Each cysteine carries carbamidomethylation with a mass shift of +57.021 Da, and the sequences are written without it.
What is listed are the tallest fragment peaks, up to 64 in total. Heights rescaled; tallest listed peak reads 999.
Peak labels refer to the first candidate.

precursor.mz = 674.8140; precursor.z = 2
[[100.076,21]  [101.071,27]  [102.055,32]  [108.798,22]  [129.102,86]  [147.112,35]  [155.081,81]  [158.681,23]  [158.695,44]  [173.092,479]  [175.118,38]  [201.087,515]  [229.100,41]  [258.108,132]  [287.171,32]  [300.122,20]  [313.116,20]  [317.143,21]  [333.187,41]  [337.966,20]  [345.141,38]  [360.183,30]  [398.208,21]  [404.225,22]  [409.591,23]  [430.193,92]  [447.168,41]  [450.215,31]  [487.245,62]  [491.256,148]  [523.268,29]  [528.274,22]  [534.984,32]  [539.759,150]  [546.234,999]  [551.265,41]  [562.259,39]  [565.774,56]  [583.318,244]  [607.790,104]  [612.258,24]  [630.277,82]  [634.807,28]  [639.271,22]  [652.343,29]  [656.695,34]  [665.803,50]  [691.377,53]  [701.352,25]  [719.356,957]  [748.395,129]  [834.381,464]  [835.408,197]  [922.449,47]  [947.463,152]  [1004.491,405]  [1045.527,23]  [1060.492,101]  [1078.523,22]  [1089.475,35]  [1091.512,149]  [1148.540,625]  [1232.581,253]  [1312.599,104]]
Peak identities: immonium E = 102.06, y1-H2O = 129.10, y1 = 147.11, a2 = 173.09, b2 = 201.09, b3 = 258.11, a4 = 317.14, b4 = 345.14, y7++ = 360.18, y4 = 450.22, y5 = 551.27, y12-H2O++ = 565.77, b7-H2O = 612.26, b7 = 630.28, p-H2O++ = 665.80, y7-H2O = 701.35, y7 = 719.36, y8 = 834.38, y9 = 947.46, y10 = 1004.49, y11 = 1091.51, y12 = 1148.54
Top candidate: AEGSGLDPATSSEK 99%
Modified residues: none
Formula: C54H89N15O25
Calculated mass: 1347.6154 Da
Precursor mass error: -1.4 ppm
Explained intensity: 56%
Backbone bonds with an ion: 9 of 13
Residues whose order the peaks leave open: A1-E2, P8-A9, S11-E13

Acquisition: The sample was taken from Homo sapiens. The sample: strain: HCT116; material: cells; treatment: DSP crosslinking; extract: immunoprecipitation, on-bead tryptic digest. Protease used: trypsin. Recorded on Q Exactive Plus. Charge deconvolution was applied to those fragments whose charge was readable.